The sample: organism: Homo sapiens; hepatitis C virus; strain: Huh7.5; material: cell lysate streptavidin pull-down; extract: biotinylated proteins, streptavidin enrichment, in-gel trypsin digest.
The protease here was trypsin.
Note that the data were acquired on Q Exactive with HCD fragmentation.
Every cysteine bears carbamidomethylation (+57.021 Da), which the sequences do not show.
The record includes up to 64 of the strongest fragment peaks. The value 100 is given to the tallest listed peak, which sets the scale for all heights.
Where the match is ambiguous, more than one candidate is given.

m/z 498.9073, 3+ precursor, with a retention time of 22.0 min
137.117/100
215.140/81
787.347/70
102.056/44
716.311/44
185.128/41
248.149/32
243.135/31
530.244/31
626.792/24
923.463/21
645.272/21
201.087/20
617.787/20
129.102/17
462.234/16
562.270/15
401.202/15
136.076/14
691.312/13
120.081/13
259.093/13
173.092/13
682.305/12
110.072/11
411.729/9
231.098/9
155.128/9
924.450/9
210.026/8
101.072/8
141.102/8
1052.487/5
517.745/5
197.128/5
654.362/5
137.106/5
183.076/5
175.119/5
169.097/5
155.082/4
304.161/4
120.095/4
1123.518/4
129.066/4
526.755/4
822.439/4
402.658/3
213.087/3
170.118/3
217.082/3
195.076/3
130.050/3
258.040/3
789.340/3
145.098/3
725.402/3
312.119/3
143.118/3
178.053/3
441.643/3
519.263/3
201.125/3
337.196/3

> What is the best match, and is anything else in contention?
LEEAEK[+8.0142]AADESER[+10.0083]
Match confidence: secure

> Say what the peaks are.
102.056 is E immonium; 173.092 is internal EA-CO; 183.076 is internal EA-H2O; 185.128 is y1+; 201.087 is internal EA; 215.140 is a2+; 217.082 is internal ES; 231.098 is internal EE-CO; 243.135 is b2+; 259.093 is internal EE; 337.196 is internal AEK[+8.0142]; 401.202 is y3+; 462.234 is y8++; 517.745 is y9-H2O++; 526.755 is y9++; 530.244 is y4+; 562.270 is y10++; 617.787 is y11-H2O++; 626.792 is y11++; 645.272 is y5+; 682.305 is y12-H2O++; 691.312 is y12++; 716.311 is y6+; 787.347 is y7+; 923.463 is y8+; 1052.487 is y9+

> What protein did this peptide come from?
Tropomyosin beta chain (TPM2, P07951, Homo sapiens), residues 113 to 125; number of other genes with the same peptide: 3.

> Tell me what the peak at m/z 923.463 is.
Ion: y8+. m/z: 923.463. Corresponds to the last 8 residues (KAADESER), charge 1+.

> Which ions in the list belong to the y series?
y1, y3, y4, y5, y6, y7, y8, y9, y10, y11 and y12.